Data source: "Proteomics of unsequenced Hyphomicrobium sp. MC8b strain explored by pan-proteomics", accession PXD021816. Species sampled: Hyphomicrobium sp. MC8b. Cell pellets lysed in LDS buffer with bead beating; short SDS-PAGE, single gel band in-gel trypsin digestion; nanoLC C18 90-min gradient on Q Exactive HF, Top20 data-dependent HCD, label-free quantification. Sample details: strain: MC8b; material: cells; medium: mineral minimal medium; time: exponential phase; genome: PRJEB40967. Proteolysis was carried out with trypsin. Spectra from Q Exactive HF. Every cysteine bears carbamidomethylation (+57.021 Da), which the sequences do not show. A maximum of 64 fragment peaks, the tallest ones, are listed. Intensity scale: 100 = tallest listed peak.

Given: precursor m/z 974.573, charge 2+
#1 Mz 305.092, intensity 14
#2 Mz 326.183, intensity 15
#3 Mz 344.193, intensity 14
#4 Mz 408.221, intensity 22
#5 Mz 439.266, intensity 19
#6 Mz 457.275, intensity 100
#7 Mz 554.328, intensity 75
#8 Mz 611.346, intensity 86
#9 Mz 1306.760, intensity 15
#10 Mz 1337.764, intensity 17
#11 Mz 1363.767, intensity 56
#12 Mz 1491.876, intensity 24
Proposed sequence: TNKLKGPILCLVGPPGVGK
Certainty: fairly high, 90%
PTMs: only the fixed ones
Elemental formula: C88H154N24O23S
Share of listed intensity explained: 93%
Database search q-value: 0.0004
Stretches of unproven order: T1-K3, P7-V12, P15-K19
Peak identities: b4 at 457.28, y7 at 611.35, y6 at 554.33, y14 at 1363.77, b14 at 1491.88, int(PPGVG) at 408.22, b4-18 at 439.27, y13 at 1306.76, b3-18 at 326.18, b3 at 344.19